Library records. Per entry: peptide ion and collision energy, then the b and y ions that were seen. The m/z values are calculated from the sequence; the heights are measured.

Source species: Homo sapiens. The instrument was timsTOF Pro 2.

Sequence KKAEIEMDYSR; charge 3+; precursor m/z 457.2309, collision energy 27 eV
pic 425.214 / 770 = y3+
pic 540.241 / 999 = y4+
pic 557.248 / 180 = y9++
pic 570.361 / 180 = b5+
pic 671.282 / 164 = y5+
pic 699.404 / 164 = b6+
pic 800.324 / 344 = y6+

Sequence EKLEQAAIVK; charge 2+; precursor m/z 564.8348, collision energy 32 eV
pic 258.145 / 715 = b2+
pic 359.265 / 974 = y3+
pic 371.229 / 629 = b3+
pic 501.340 / 765 = y5+
pic 629.398 / 789 = y6+
pic 699.367 / 136 = b6+
pic 758.441 / 444 = y7+
pic 871.525 / 999 = y8+

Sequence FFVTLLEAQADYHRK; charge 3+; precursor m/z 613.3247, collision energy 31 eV
pic 295.144 / 999 = b2+
pic 303.214 / 589 = y2+
pic 394.213 / 384 = b3+
pic 440.273 / 392 = y3+
pic 494.752 / 749 = y8++
pic 495.260 / 116 = b4+
pic 559.273 / 205 = y9++
pic 603.336 / 633 = y4+
pic 608.344 / 223 = b5+
pic 615.815 / 749 = y10++
pic 672.357 / 384 = y11++
pic 718.363 / 392 = y5+
pic 722.881 / 847 = y12++
pic 772.415 / 794 = y13++
pic 789.400 / 98 = y6+
pic 917.459 / 384 = y7+
pic 988.496 / 366 = y8+
pic 1117.538 / 410 = y9+
pic 1230.623 / 535 = y10+
pic 1343.707 / 437 = y11+
pic 1444.754 / 223 = y12+

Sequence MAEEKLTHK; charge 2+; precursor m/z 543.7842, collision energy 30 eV
pic 203.085 / 81 = b2+
pic 284.172 / 133 = y2+
pic 332.127 / 260 = b3+
pic 385.219 / 514 = y3+
pic 461.170 / 381 = b4+
pic 498.303 / 999 = y4+
pic 589.265 / 127 = b5+
pic 626.398 / 653 = y5+
pic 702.349 / 283 = b6+
pic 755.441 / 127 = y6+
pic 803.397 / 69 = b7+
pic 884.484 / 289 = y7+
pic 940.456 / 162 = b8+
pic 955.521 / 306 = y8+

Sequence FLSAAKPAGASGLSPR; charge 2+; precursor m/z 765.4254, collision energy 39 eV
pic 348.192 / 394 = b3+
pic 419.229 / 227 = b4+
pic 490.266 / 681 = b5+
pic 618.361 / 166 = b6+
pic 687.378 / 182 = y7+
pic 744.400 / 151 = y8+
pic 912.490 / 999 = y10+
pic 1040.585 / 166 = y11+
pic 1111.622 / 151 = y12+
pic 1182.659 / 333 = y13+
pic 1258.679 / 651 = b14+
pic 1269.691 / 151 = y14+

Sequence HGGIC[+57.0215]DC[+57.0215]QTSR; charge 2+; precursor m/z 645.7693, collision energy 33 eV
pic 252.109 / 934 = b3+
pic 365.193 / 344 = b4+
pic 640.251 / 672 = b6+
pic 651.288 / 164 = y5+
pic 926.345 / 672 = y7+
pic 928.340 / 590 = b8+
pic 1029.388 / 344 = b9+
pic 1096.451 / 999 = y9+
pic 1153.472 / 360 = y10+